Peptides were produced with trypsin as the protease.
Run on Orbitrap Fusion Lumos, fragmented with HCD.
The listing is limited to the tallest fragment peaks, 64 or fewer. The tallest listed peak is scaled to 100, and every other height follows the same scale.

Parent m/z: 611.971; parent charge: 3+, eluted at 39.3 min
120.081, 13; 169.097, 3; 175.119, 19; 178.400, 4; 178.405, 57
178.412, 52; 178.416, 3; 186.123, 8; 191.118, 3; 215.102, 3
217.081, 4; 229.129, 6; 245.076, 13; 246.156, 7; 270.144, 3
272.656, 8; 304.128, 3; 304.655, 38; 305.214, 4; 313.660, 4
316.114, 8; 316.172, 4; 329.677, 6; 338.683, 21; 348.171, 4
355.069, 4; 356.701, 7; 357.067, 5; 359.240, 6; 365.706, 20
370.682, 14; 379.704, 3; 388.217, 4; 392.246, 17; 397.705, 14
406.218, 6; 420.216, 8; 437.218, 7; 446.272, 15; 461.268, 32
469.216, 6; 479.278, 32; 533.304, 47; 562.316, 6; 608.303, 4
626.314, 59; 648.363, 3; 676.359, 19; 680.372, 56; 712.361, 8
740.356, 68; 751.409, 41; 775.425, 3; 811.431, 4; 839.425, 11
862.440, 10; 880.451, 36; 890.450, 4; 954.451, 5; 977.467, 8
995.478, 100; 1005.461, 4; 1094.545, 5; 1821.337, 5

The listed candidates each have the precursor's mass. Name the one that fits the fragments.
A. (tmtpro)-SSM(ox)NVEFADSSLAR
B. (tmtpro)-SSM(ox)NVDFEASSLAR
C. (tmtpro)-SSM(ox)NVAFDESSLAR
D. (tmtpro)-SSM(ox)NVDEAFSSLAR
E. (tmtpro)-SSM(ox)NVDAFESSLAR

D, peptide (tmtpro)-SSM(ox)NVDEAFSSLAR.

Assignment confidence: firm
Assigned peaks:
120.081,imm. F
175.119,y1
215.102,internal-VD
217.081,internal-DE-CO
229.129,y2-NH3
245.076,internal-DE
246.156,y2
305.214,cleaved tag
316.114,internal-DEA
359.240,y3
392.246,b1
446.272,y4
461.268,b2-H2O
479.278,b2
533.304,y5
562.316,b3-CH4SO
608.303,b3-H2O
626.314,b3
676.359,b4-CH4SO
680.372,y6
712.361,a4
740.356,b4
751.409,y7
775.425,b5-CH4SO
811.431,a5
839.425,b5
862.440,y8-H2O
880.451,y8
890.450,b6-CH4SO
954.451,b6
977.467,y9-H2O
995.478,y9
1094.545,y10